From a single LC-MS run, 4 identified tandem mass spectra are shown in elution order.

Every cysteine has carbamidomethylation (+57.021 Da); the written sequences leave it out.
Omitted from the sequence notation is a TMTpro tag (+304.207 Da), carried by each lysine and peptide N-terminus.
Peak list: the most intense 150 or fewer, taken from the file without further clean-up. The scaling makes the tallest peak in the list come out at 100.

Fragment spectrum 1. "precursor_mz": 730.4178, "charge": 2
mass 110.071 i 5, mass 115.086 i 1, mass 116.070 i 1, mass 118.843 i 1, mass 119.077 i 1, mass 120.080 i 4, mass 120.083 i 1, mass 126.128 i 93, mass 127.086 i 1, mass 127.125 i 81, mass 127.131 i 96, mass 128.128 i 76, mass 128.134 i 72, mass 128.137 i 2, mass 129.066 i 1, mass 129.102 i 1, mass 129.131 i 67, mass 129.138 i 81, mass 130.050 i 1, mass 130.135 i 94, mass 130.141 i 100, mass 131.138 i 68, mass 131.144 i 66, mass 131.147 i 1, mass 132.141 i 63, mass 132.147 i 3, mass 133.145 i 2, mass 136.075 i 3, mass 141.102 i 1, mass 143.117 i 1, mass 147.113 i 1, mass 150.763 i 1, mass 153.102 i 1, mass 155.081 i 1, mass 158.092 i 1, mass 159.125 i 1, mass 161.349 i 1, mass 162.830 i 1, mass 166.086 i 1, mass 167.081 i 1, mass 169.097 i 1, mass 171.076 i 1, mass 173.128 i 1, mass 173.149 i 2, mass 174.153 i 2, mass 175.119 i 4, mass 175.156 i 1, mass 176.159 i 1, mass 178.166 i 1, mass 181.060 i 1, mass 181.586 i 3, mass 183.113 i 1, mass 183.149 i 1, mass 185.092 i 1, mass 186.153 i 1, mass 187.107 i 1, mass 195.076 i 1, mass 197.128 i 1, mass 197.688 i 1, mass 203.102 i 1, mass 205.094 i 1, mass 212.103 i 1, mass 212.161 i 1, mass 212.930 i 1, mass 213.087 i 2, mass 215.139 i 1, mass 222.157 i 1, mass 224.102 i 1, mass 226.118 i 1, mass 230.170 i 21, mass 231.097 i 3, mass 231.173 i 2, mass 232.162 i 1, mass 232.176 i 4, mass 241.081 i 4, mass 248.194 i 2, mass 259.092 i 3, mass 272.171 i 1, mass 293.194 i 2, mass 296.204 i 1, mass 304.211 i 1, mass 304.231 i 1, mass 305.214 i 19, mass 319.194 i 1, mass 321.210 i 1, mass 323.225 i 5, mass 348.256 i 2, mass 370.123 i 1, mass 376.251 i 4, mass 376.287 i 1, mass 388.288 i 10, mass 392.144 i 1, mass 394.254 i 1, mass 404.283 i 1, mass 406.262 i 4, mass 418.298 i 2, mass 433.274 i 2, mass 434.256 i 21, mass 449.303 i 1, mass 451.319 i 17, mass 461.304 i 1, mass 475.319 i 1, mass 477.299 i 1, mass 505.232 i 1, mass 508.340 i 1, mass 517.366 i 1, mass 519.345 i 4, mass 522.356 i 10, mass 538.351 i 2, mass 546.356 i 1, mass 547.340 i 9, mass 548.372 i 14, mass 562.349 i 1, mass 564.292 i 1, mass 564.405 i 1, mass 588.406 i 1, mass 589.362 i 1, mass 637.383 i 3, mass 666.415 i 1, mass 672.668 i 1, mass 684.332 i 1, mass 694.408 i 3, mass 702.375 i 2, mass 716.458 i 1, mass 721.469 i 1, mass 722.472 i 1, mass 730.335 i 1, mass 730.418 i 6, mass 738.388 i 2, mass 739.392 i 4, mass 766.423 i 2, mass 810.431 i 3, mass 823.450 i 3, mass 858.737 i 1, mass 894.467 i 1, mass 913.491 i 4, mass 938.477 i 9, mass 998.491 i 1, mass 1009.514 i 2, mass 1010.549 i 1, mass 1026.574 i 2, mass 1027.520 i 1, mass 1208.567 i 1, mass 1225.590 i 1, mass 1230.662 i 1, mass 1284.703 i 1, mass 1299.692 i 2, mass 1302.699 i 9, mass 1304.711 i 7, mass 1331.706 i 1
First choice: EIFEDAK (prob. 99%)
Formula: C54[13C]14H108N10[15N]4O20; Share of listed intensity explained: 84%; Bonds covered: 6 of 6; Species: Mus musculus; Order not shown by the fragments: none
Explained peaks: imm. F = 120.080; tag reporter = 126.128; tag reporter = 127.125; tag reporter = 127.131; tag reporter = 128.128; tag reporter = 128.134; tag reporter = 128.137; tag reporter = 129.131; tag reporter = 129.138; tag reporter = 130.135; tag reporter = 130.141; tag reporter = 131.138; tag reporter = 131.144; tag reporter = 131.147; tag reporter = 132.141; tag reporter = 132.147; tag reporter = 133.145; whole tag = 305.214; internal FED = 392.144; a1 = 406.262; b1 = 434.256; y1 = 451.319; internal IFED = 505.232; a2 = 519.345; y2 = 522.356; b2 = 547.340; y3 = 637.383; a3 = 666.415; b3 = 694.408; parent^2+ = 730.418; y4 = 766.423; b4 = 823.450; y5 = 913.491; b5 = 938.477; b6 = 1009.514; y6 = 1026.574
Probable second peptide in the scan: ATFDAISK (2+, m/z 730.93): b2 = 477.299; y2 = 538.351; y4 = 722.472; b4 = 739.392; b5 = 810.431; b7 = 1010.549

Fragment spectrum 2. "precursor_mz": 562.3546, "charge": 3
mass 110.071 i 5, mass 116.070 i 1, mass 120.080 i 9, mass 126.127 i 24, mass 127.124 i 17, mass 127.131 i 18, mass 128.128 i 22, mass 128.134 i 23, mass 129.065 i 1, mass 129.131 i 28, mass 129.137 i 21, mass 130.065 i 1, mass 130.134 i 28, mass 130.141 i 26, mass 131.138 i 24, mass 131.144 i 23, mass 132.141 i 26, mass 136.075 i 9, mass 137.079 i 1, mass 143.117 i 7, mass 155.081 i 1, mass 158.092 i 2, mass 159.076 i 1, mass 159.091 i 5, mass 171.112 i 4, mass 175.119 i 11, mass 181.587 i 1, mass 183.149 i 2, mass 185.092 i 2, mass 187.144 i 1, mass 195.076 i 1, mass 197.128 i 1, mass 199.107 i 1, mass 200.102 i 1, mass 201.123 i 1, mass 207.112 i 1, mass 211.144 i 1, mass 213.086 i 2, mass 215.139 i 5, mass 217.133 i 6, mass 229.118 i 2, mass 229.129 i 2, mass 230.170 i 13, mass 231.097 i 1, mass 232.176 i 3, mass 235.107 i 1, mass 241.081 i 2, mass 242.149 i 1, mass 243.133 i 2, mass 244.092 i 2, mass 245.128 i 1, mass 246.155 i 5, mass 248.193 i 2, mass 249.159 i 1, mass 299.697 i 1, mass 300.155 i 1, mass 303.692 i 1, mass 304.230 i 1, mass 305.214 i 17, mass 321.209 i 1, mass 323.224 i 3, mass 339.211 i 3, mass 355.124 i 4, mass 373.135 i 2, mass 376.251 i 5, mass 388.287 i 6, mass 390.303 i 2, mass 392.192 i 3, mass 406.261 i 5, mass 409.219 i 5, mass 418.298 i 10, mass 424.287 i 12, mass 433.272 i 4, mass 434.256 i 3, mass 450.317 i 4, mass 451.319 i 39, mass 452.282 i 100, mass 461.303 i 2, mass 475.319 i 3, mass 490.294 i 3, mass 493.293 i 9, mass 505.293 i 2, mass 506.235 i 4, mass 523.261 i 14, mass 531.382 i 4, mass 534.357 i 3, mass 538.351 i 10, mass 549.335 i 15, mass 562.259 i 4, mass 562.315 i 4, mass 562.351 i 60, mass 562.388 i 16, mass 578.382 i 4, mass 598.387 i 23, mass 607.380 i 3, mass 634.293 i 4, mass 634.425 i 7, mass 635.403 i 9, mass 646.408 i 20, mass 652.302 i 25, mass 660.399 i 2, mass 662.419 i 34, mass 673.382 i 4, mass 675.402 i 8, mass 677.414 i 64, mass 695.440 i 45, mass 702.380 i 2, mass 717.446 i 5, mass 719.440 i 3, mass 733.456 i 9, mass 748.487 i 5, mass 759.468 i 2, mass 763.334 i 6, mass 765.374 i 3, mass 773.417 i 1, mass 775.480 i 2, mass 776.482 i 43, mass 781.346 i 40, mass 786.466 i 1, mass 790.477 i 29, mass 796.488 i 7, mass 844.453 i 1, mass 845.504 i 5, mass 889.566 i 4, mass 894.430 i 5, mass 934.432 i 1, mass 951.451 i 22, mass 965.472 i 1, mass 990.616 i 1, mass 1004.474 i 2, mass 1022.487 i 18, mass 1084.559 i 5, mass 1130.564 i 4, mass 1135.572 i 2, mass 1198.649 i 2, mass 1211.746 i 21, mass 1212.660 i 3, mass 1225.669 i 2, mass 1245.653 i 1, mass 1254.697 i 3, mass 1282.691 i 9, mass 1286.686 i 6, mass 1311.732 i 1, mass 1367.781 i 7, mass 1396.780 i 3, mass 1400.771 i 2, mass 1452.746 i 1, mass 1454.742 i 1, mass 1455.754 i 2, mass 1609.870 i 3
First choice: TSIAVITPFK (prob. 99%)
Formula: C67[13C]14H135N13[15N]4O20; Share of listed intensity explained: 46%; Bonds covered: 8 of 9; Species: Mus musculus; Order not shown by the fragments: I3-A4
Explained peaks: imm. F = 120.080; tag reporter = 126.127; tag reporter = 127.124; tag reporter = 127.131; tag reporter = 128.128; tag reporter = 128.134; tag reporter = 129.131; tag reporter = 129.137; tag reporter = 130.134; tag reporter = 130.141; tag reporter = 131.138; tag reporter = 131.144; tag reporter = 132.141; y2^2+ = 299.697; whole tag = 305.214; b1 = 406.261; y1 = 451.319; b2 = 493.293; parent^3+ = 562.351; a3 = 578.382; y2 = 598.387; b4 = 677.414; y3 = 695.440; a5 = 748.487; b5 = 776.482; y4 = 796.488; b6 = 889.566; b7 = 990.616

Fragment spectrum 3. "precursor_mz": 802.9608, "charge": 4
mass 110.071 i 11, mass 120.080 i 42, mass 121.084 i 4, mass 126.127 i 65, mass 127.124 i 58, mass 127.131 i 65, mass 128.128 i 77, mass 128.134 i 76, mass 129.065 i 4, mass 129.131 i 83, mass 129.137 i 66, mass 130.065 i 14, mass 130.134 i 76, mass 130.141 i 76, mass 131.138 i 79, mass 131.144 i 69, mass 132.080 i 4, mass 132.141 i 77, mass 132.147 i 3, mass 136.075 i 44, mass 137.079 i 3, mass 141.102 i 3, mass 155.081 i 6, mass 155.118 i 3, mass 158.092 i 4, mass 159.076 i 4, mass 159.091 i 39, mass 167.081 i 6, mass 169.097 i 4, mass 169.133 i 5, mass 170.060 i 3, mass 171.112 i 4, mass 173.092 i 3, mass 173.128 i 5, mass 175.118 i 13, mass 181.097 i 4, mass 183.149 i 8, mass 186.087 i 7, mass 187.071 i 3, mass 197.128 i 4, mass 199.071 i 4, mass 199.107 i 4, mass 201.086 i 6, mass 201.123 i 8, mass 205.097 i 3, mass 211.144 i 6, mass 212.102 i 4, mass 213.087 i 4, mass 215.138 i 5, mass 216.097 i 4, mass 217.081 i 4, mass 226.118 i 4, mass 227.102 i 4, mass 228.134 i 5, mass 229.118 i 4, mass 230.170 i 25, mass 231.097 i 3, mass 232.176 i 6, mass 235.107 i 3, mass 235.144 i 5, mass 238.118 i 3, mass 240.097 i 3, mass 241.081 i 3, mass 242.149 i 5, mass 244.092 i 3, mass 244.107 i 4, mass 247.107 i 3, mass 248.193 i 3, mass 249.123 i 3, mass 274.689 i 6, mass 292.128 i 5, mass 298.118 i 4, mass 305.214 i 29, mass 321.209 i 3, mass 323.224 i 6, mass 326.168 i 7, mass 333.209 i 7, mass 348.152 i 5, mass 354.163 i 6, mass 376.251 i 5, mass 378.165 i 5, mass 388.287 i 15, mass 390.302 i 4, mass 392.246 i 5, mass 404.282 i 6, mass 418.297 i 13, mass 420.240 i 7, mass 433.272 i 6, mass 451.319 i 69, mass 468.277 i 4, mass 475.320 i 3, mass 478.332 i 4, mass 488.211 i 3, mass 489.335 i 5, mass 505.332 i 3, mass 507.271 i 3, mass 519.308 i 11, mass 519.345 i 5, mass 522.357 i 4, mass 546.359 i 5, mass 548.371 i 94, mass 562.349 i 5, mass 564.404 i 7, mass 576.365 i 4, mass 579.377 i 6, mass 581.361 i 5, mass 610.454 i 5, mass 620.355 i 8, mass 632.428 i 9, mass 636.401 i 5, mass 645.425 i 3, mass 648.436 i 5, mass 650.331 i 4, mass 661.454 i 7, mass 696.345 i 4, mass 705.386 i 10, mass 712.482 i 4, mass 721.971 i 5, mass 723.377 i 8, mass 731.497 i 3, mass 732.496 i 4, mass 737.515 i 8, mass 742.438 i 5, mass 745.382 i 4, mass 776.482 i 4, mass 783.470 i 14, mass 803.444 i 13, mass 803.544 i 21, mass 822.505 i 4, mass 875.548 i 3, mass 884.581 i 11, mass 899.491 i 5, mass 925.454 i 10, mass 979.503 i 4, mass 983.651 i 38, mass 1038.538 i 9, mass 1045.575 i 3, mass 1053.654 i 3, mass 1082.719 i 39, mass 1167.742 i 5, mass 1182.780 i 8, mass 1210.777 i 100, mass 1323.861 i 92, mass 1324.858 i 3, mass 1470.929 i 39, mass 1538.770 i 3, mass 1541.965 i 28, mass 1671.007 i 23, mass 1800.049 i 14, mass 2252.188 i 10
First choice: KFVVQLFAEEWGQYVDLPK (prob. 99%)
Formula: C135[13C]21H237N27[15N]6O38; Share of listed intensity explained: 76%; Bonds covered: 15 of 18; Species: Mus musculus; Order not shown by the fragments: W11-Y14
Explained peaks: imm. F = 120.080; imm. F isotope = 121.084; tag reporter = 126.127; tag reporter = 127.124; tag reporter = 127.131; tag reporter = 128.128; tag reporter = 128.134; tag reporter = 129.131; tag reporter = 129.137; tag reporter = 130.134; tag reporter = 130.141; tag reporter = 131.138; tag reporter = 131.144; tag reporter = 132.141; tag reporter = 132.147; imm. Y = 136.075; imm. Y isotope = 137.079; internal GQ-CO = 158.092; imm. W = 159.091; internal AE-CO = 173.092; internal LP-CO = 183.149; internal GQ = 186.087; internal AE = 201.086; internal DL-CO = 201.123; internal LP = 211.144; internal VQ = 228.134; internal DL = 229.118; internal QL = 242.149; internal WG = 244.107; y2^2+ = 274.689; internal QY = 292.128; whole tag = 305.214; internal DLP = 326.168; internal FAE = 348.152; internal YVD = 378.165; y1 = 451.319; y2 = 548.371; y3 = 661.454; y9^2+ = 705.386; b1 = 737.515; y4 = 776.482; y5 = 875.548; b2 = 884.581; b3 = 983.651; b4 = 1082.719; a5 = 1182.780; b5 = 1210.777; b6 = 1323.861; b6 isotope = 1324.858; b7 = 1470.929; b8 = 1541.965; b9 = 1671.007; b10 = 1800.049

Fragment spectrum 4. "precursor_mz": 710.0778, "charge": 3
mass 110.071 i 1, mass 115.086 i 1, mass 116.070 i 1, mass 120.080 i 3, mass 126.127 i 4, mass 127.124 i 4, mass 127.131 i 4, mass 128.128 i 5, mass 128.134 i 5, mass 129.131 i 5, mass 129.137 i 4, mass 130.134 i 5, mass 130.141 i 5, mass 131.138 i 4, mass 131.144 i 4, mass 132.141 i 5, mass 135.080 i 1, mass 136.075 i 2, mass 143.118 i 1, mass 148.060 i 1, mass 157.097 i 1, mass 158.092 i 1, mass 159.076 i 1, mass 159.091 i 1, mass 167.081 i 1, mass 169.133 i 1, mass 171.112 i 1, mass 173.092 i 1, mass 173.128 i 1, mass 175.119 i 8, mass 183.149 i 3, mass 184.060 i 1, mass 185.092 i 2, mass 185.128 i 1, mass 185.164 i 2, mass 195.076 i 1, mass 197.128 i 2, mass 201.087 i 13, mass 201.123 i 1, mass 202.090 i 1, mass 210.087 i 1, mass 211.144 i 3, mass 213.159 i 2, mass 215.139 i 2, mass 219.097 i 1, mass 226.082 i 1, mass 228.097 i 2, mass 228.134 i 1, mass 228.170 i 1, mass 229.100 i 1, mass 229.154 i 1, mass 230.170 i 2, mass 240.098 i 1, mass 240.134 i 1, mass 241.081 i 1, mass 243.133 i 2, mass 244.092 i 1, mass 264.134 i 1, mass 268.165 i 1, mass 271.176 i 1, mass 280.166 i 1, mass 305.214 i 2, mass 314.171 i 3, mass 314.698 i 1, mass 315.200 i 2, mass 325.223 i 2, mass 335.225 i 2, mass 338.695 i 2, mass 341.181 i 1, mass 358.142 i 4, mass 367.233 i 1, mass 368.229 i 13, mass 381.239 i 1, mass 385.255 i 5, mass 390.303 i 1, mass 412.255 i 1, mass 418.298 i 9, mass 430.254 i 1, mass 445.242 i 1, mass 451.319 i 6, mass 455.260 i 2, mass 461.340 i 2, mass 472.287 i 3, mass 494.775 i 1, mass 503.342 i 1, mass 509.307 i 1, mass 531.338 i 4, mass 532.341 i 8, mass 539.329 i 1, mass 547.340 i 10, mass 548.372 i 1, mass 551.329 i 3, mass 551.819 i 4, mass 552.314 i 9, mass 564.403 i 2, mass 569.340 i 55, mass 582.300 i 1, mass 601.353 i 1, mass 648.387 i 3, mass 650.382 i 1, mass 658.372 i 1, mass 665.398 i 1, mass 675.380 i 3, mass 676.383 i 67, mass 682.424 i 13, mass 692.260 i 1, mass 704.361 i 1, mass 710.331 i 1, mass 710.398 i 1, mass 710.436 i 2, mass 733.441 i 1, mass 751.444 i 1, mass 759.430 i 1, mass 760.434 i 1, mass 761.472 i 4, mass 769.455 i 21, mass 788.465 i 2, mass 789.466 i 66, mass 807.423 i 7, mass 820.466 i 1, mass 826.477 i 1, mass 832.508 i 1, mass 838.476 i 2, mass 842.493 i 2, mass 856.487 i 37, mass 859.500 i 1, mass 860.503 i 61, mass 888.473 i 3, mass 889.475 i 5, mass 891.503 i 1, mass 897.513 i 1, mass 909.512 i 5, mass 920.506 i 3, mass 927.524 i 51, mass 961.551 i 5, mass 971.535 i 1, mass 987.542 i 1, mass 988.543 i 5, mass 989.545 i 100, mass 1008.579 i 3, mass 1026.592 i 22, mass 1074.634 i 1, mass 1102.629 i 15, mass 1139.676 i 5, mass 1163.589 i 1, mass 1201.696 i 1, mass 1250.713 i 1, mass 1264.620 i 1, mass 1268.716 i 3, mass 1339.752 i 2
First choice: LEEIAELVASSLPSPLR (prob. 99%)
Formula: C89[13C]7H163N21[15N]2O30; Share of listed intensity explained: 85%; Bonds covered: 15 of 16; Species: Mus musculus; Order not shown by the fragments: P15-L16
Explained peaks: tag reporter = 126.127; tag reporter = 127.124; tag reporter = 127.131; tag reporter = 128.128; tag reporter = 128.134; tag reporter = 129.131; tag reporter = 129.137; tag reporter = 130.134; tag reporter = 130.141; tag reporter = 131.138; tag reporter = 131.144; tag reporter = 132.141; internal VA-CO = 143.118; internal PS-CO = 157.097; y1-NH3 = 158.092; internal AS = 159.076; internal PS-H2O = 167.081; internal VA = 171.112; internal AE-CO = 173.092; internal SL-CO = 173.128; y1 = 175.119; internal LP-CO = 183.149; internal PS = 185.092; internal IA = 185.128; internal LV-CO = 185.164; internal AE = 201.087; internal SL = 201.123; internal AE isotope = 202.090; internal LP = 211.144; internal LV = 213.159; internal EI-CO = 215.139; y4-NH3^2+ = 228.134; internal EI = 243.133; y2-NH3 = 271.176; whole tag = 305.214; internal EIA = 314.171; y3-NH3 = 368.229; y3 = 385.255; a1 = 390.303; b1 = 418.298; y4-NH3 = 455.260; y4 = 472.287; b2 = 547.340; y5-H2O = 551.329; y5-NH3 = 552.314; y5 = 569.340; a3 = 648.387; b3-H2O = 658.372; y6-NH3 = 665.398; b3 = 676.383; y6 = 682.424; y7-H2O = 751.444; a4 = 761.472; y7 = 769.455; b4 = 789.466; a5 = 832.508; y8-H2O = 838.476; b5-H2O = 842.493; y8 = 856.487; b5 = 860.503; y9-H2O = 909.512; y9 = 927.524; a6 = 961.551; b6-H2O = 971.535; b6 = 989.545; y10-H2O = 1008.579; y10 = 1026.592; a7 = 1074.634; b7 = 1102.629; y11 = 1139.676; b8 = 1201.696; y12-H2O = 1250.713; y12 = 1268.716; y13 = 1339.752

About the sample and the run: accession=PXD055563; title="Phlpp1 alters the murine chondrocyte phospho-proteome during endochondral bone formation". The sample under study is from Mus musculus. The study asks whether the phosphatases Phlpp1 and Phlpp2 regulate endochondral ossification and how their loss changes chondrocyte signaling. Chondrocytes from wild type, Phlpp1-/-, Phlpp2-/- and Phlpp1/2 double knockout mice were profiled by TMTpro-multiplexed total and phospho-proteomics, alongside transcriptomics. Sample details: material: chondrocytes; extract: total protein (unenriched); fraction: 10. Proteins were subjected to digestion with trypsin. The spectra were recorded on Orbitrap Fusion Lumos.